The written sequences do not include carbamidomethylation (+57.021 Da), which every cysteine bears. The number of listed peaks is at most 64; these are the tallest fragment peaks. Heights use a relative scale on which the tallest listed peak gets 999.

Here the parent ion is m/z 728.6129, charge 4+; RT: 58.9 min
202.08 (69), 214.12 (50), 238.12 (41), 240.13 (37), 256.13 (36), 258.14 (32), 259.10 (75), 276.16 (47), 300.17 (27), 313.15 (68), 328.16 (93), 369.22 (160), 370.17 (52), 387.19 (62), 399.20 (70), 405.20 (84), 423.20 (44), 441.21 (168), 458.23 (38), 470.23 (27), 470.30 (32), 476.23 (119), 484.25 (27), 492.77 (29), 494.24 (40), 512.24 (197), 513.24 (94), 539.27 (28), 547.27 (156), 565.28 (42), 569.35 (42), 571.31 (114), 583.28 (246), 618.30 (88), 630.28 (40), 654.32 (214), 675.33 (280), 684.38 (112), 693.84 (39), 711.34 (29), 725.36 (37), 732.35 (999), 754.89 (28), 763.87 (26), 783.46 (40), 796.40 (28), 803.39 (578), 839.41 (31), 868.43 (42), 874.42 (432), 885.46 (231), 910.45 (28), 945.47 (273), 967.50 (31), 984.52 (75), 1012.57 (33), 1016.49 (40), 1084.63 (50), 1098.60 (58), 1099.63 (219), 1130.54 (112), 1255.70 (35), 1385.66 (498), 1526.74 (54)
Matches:
* DVKDLLSNVGSGGAAAAPSAGGAAAAGGAAAEEK, probability 0.99
Formula: C120H199N37O47
Calculated mass: 2910.4319 Da
Mass error: -3.2 ppm
Explained intensity: 71%
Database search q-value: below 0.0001
Source protein: Large ribosomal subunit protein P1 (SMACR_05520, A0A8S8ZTY9)
Position in protein: 55-88
Protein's organism: Sordaria macrospora
Measured neutral mass: 2910.422 Da
Matched peaks:
732.35,y8
803.39,y9
1385.66,y17
874.42,y10
675.33,y7
945.47,y11
885.46,b8
441.21,b4-NH3
547.27,y5
476.23,y4
571.31,b5
684.38,b6
1130.54,y14
618.30,y6
405.20,y3
984.52,b9
259.10,int GSGG
202.08,int SN
313.15,int PSAG
387.19,y3-H2O
370.17,int PSAGG
214.12,int NV
276.16,y2
868.43,b8-NH3
238.12,int APS-H2O
1016.49,y12
458.23,b4
240.13,int AAP
256.13,int APS
258.14,y2-H2O
967.50,b9-NH3
492.77,b9 2+
754.89,b17-H2O 2+

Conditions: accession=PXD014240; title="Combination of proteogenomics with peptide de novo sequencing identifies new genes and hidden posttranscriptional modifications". Material from Sordaria macrospora was analysed. Experimental condition: strain: R19027 (wild type); genotype: wild type; genome: PRJNA391581; material: mycelium; time: 7 days; medium: BMM liquid medium; method: trypsin digestion, pH 8. Proteins were cut into peptides with trypsin.